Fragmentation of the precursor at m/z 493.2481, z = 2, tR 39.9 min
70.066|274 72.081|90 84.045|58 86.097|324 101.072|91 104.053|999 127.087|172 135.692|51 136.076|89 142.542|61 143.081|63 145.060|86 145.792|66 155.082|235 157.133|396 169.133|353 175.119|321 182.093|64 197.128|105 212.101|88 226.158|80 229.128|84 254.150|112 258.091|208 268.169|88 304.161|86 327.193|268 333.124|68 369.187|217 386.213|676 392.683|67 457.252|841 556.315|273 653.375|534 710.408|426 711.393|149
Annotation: 70.066 -> Imm-P; 72.081 -> Imm-V; 104.053 -> Imm-M; 127.087 -> internal GP-CO; 145.060 -> b2; 155.082 -> internal GP; 169.133 -> internal PV-CO; 175.119 -> y1; 197.128 -> internal PV; 212.101 -> internal PN; 254.150 -> internal GPV; 258.091 -> b3-H2O; 327.193 -> y6^2; 333.124 -> b4; 369.187 -> y3-NH3; 386.213 -> y3; 457.252 -> y4; 556.315 -> y5; 653.375 -> y6; 710.408 -> y7
Sequence: GSMGPVAPNR
Confidence: 0.99
PTMs: none; Molecular formula: C40H68N14O13S; Calculated mass: 984.4811 Da; Explained intensity: 78%; Backbone bonds with an ion: 7 of 9; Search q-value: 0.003; Neutral mass: 984.482 Da

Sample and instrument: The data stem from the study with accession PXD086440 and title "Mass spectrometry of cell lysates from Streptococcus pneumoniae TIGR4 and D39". Species in the dataset: Streptococcus pneumoniae TIGR4 and Streptococcus pneumoniae D39. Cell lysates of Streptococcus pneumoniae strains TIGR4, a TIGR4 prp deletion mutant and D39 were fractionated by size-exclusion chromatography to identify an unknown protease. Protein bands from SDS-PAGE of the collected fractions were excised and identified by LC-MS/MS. The sample: strain: D39; genotype: wild type; material: cell lysate; extract: size-exclusion fractions 4-5, >10 kDa, SDS-PAGE band. Enzyme used for proteolysis: trypsin. The peptide ions were fragmented by HCD; the mass spectrometer was Q Exactive HF.